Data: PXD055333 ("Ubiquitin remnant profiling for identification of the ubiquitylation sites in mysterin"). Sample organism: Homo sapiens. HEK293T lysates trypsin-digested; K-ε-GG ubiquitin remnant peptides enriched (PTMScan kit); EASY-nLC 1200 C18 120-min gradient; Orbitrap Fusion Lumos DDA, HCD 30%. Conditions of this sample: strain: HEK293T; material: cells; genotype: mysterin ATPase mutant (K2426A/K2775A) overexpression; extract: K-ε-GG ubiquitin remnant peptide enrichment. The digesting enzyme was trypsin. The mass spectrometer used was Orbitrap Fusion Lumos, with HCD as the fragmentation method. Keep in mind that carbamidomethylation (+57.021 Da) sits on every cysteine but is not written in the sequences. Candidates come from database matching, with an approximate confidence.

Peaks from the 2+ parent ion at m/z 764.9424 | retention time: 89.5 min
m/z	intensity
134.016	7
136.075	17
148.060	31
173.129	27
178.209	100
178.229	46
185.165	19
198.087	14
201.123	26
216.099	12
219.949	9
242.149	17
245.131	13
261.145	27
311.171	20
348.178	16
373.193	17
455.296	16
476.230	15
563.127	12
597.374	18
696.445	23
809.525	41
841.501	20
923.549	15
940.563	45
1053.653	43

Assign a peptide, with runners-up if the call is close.
VLK(gg)QLLMLQSLE - 99%

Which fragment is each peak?
940.56 (b7), 1053.65 (b8), 809.53 (b6), 148.06 (y1), 261.15 (y2), 173.13 (int(SL-CO)), 201.12 (int(SL)), 696.45 (b5), 185.17 (a2), 597.37 (int(LK(gg)QL)), 373.19 (int(MLQ)), 242.15 (int(QL)), 455.30 (b3), 348.18 (y3), 476.23 (y4), 923.55 (b7-NH3), 198.09 (int(QS-H2O)), 245.13 (int(LM)), 216.10 (int(QS))

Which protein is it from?
AP-2 complex subunit sigma (AP2S1, P53680), residues 131 to 142.

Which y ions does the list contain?
y1, y2, y3 and y4.

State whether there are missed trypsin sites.
It has none.